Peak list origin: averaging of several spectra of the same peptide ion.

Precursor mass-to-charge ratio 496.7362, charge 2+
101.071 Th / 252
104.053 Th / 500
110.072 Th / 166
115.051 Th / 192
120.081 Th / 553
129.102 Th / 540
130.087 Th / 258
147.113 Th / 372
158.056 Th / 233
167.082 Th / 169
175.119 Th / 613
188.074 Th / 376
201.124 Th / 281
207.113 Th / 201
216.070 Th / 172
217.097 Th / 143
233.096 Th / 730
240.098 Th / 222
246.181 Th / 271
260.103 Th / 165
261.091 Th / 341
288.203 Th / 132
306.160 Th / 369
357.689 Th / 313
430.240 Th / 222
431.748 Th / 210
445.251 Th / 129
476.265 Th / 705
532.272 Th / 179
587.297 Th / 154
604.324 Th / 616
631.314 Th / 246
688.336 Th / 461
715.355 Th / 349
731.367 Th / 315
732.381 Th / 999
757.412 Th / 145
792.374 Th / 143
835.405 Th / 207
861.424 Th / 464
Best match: MEQQGIMR (confidence 99%)
Mods: none
Stretches of unproven order: G5-I6
Matched peaks:
  101.071 imm(Q)
  104.053 imm(M)
  175.119 y1
  233.096 a2
  261.091 b2
  306.160 y2
  476.265 y4
  587.297 y5-NH3
  604.324 y5
  715.355 y6-NH3
  732.381 y6
  861.424 y7

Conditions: Species sampled: Escherichia coli. Fragment ions were generated by HCD.